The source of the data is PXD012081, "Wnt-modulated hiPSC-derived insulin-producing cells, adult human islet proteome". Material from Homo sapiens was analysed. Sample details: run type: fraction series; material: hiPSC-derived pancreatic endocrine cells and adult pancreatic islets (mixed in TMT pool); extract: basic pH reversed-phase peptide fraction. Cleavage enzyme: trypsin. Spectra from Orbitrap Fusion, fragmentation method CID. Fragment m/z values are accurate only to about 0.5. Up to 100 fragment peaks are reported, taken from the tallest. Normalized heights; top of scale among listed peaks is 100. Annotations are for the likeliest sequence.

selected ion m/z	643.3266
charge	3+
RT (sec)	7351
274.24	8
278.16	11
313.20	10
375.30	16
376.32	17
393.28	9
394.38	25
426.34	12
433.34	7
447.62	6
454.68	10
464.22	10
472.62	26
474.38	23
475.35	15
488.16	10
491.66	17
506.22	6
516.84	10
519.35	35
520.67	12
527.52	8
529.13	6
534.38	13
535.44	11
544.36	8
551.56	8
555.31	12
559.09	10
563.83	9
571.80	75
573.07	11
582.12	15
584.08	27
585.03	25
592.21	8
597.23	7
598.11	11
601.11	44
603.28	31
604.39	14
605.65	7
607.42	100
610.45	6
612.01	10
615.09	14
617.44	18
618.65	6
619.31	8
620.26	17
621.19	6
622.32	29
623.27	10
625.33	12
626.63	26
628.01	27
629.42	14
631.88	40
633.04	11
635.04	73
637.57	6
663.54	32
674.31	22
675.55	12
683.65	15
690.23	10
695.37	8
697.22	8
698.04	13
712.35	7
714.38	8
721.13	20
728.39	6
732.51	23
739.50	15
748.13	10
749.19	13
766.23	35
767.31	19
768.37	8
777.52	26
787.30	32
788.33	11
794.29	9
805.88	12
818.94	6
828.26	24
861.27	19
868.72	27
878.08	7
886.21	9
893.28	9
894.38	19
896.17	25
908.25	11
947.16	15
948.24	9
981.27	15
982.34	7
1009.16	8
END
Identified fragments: y2 274.24, y3 375.30, y4 488.16, y5 603.28, y6 766.23, y7 894.38, y7 2+ 447.62, y8 981.27, y10 2+ 628.01, b4 674.31, b5 787.30, b9 2+ 663.54, b11 2+ 777.52, b12-H2O 2+ 818.94, prec-H2O 3+ 637.57, y5 isotope 604.39, y6 isotope 767.31, b5 isotope 788.33, y8 isotope 982.34
Assignment: [TMT6plex]-SLEDLC[Carbamidomethyl]SQYDLTVR (prob. 0.90)
Modified residues: a TMT 6/10/11-plex tag on the N-terminus and carbamidomethylation on C6
Calculated monoisotopic mass: 1926.9560 Da
Matched intensity: 20%
Cleavages seen: 9 of 13
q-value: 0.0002
Protein's organism: Homo sapiens
Measured neutral mass: 1926.958 Da
Order taken from the database: S1-D4, V13-R14